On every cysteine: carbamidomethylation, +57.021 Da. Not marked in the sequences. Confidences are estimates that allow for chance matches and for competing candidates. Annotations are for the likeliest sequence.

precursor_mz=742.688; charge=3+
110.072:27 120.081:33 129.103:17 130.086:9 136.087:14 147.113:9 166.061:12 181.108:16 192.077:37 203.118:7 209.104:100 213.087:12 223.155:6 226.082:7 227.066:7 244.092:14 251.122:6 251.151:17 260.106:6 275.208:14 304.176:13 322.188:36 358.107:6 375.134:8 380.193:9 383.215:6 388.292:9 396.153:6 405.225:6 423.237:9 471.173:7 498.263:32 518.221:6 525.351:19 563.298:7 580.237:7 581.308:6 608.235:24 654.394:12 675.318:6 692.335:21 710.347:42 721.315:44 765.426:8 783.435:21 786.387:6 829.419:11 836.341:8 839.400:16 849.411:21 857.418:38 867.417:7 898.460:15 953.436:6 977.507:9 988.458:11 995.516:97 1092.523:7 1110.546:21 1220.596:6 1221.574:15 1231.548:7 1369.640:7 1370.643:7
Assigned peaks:
110.07 Imm-H
120.08 Imm-F
129.10 y1-H2O
130.09 y1-NH3
147.11 y1
181.11 a2
203.12 b4-H2O 2+
209.10 b2
213.09 int. DP
223.16 int. HL-CO
244.09 int. QD
251.15 int. HL
260.11 int. MQ
275.21 y2
304.18 b3-H2O
322.19 b3
375.13 int. MQD
380.19 int. EHL
383.22 y6-H2O 2+
388.29 y3
396.15 int. EEH
405.23 b4-H2O
423.24 b4
471.17 int. PDEE
498.26 y8 2+
525.35 y4
563.30 b6-H2O
581.31 b6
608.24 int. PDEEH
654.39 y5
692.34 b7-H2O
710.35 b7
721.32 int. PDEEHL
765.43 y6-H2O
783.44 y6
829.42 a8
839.40 b8-H2O
857.42 b8
898.46 y7
977.51 y8-H2O
988.46 b9
995.52 y8
1092.52 y9-H2O
1110.55 y9
1220.60 y10-H2O
1221.57 y10-NH3
1231.55 b11
1369.64 y11
1370.64 y11 M+1
Candidate sequences:
#1 AHLTGTEFMQDPDEEHLKK	99%
Theoretical neutral mass: 2225.0423 Da
Matched intensity: 85%
Cleavages seen: 16 of 18
Protein match: PDZ and LIM domain protein 7 (PDLIM7, Q9NR12)
Protein positions: 171-189
Taxon: Homo sapiens
Measured neutral mass: 2225.042 Da
Order taken from the database: A1-H2, G5-T6

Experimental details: The sample material stems from Homo sapiens. Fragmented using HCD.